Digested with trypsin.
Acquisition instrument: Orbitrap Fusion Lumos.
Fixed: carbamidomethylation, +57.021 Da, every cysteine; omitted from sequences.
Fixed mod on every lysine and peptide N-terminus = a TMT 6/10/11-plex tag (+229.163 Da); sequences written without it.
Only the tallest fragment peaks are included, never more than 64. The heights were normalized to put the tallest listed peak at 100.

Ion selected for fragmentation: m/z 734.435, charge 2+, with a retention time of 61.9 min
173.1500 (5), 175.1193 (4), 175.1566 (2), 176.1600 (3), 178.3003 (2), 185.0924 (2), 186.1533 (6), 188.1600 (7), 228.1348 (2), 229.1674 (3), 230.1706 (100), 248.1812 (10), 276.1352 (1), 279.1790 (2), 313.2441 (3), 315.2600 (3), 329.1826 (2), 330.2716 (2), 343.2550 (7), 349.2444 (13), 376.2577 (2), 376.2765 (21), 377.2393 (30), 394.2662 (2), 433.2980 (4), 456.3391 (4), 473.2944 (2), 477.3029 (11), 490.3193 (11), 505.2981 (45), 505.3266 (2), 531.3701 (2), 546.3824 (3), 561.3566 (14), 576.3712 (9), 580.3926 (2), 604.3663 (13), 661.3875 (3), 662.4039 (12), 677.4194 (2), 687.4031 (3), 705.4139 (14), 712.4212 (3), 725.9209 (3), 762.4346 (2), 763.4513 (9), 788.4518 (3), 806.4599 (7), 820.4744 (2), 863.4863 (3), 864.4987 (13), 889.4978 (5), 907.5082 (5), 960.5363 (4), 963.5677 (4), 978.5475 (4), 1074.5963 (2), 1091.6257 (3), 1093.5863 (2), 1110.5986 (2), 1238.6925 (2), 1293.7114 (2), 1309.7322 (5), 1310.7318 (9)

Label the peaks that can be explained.
376.2765 y1 +K | 490.3193 y2 +N | 561.3566 y3 +A | 662.4039 y4 +T | 763.4513 y5 +T | 864.4987 y6 +T | 963.5677 y7 +V | 1091.6257 y8 +Q | 377.2393 b1 +F | 505.2981 b2 +Q | 604.3663 b3 +V | 705.4139 b4 +T | 806.4599 b5 +T | 907.5082 b6 +T | 978.5475 b7 +A | 473.2944 y2-NH3 | 687.4031 b4-H2O | 788.4518 b5-H2O | 889.4978 b6-H2O | 960.5363 b7-H2O | 349.2444 a1 | 477.3029 a2 | 576.3712 a3 | 677.4194 a4 | 725.9209 prec-NH3^2+ | 228.1348 int. QV | 329.1826 int. QVT | 230.1706 cleaved tag

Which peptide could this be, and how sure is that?
- FQVTTTANK, 0.99

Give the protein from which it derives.
Serine/threonine-protein kinase WNK1 (Wnk1, P83741), residues 1941 to 1949.

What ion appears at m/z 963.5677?
The peak at m/z 963.5677 belongs to y7, i.e. the last 7 residues (VTTTANK), charge 1+.